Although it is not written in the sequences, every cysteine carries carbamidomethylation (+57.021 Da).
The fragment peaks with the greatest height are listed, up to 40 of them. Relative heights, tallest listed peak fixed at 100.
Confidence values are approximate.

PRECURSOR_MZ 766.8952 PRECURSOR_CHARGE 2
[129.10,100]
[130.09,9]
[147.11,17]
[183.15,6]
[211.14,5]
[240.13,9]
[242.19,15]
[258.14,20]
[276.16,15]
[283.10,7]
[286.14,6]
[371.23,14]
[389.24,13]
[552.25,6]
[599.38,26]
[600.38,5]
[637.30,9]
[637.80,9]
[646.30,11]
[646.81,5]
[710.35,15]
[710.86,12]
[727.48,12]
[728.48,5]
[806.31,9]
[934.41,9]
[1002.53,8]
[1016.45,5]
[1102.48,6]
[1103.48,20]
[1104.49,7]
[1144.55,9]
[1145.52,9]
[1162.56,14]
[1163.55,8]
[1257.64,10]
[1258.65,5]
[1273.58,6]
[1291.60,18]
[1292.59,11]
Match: IQEY[Phospho]IIAFAKEK
Confidence: confident
Modifications: phosphorylation on Y4
Formula: C69H110N15O22P
Share of listed intensity explained: 62%
Backbone bonds with an ion: 5 of 11
Source protein: Flavin-containing monooxygenase 3 (FMO3, P31513)
Position in protein: 87-98
Observed mass: 1531.776 Da
Stretches of unproven order: I1-Q2, Y4-I5, I6-K10
Assigned peaks:
y(1)-H2O	129.10
y(1)	147.11
b(2)	242.19
y(2)-H2O	258.14
y(2)	276.16
b(3)	371.23
y(10)-H2O(2+)	637.30
y(10)(2+)	646.30
b(5)-NH3 or y(11)(2+)	710.35
b(5)	727.48
b(5) M+1	728.48
y(9)-H2O	1144.55
y(9)	1162.56
y(9) M+1	1163.55
b(10)	1257.64
b(10) M+1	1258.65
y(10)-H2O	1273.58
y(10)	1291.60
y(10) M+1	1292.59

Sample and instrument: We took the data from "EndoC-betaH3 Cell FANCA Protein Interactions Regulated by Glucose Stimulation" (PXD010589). Species sampled: Homo sapiens. The study asks how glucose stimulation changes the protein interaction network of endogenous FANCA in the human pancreatic beta cell line EndoC-betaH3. Cells were kept at basal (5 mM) or stimulating (20 mM) glucose, and FANCA or control rabbit IgG immunoprecipitates were analysed by gel separation and LC-MS/MS. Sample conditions: strain: EndoC-betaH3; material: cell lysate immunoprecipitate; treatment: glucose 20 mM; extract: co-immunoprecipitation eluate, in-gel digest. The fragment scans are low resolution (about ±0.5 m/z).